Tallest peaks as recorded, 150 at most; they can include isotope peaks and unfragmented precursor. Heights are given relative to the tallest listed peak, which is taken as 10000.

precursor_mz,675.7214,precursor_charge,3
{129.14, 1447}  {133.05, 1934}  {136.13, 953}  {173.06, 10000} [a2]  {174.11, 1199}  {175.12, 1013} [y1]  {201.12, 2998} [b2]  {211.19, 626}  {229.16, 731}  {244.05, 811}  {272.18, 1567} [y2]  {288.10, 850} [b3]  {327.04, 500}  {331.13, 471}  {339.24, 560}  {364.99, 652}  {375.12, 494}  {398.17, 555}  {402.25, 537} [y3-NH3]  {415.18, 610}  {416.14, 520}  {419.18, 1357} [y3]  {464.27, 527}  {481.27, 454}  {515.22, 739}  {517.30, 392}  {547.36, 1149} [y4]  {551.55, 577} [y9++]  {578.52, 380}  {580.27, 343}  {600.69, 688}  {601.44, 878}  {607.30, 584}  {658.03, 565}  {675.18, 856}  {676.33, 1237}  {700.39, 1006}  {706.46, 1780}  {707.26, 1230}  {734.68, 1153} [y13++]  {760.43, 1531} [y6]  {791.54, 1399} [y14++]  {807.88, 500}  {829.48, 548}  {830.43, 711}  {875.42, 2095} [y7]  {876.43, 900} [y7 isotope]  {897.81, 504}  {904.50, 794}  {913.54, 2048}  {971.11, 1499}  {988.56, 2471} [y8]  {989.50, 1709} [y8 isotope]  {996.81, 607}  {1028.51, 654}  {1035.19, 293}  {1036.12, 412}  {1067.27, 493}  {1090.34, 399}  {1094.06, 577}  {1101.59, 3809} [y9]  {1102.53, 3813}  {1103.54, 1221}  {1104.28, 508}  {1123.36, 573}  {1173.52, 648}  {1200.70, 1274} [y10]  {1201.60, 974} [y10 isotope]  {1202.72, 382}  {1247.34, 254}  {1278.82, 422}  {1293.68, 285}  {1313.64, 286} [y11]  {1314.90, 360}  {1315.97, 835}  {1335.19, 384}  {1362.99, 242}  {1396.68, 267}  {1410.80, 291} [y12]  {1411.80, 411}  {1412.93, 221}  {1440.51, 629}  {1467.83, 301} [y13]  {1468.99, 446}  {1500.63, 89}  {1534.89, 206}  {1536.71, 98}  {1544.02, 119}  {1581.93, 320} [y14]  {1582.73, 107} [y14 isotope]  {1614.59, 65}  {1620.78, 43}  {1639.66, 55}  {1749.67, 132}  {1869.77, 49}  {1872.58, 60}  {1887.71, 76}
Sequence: TVSGVNGPLVILDNVKFPR (99%)
Calculated monoisotopic mass: 2024.1419 Da
Mass error: +0.3 ppm
Bond coverage: 15 of 18
Precursor neutral mass: 2024.142 Da
Order taken from the database: T1-V2, G4-V5, N14-V15

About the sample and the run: Taxonomy: Xenopus laevis. Sample details: material: egg extract; extract: biotinylated H3.3 N-terminal tail peptide pull-down, streptavidin beads. For digestion, trypsin was used. Fragment spectra were generated by HCD and measured on Orbitrap Fusion. Expect fragment mass errors of up to 0.5 m/z.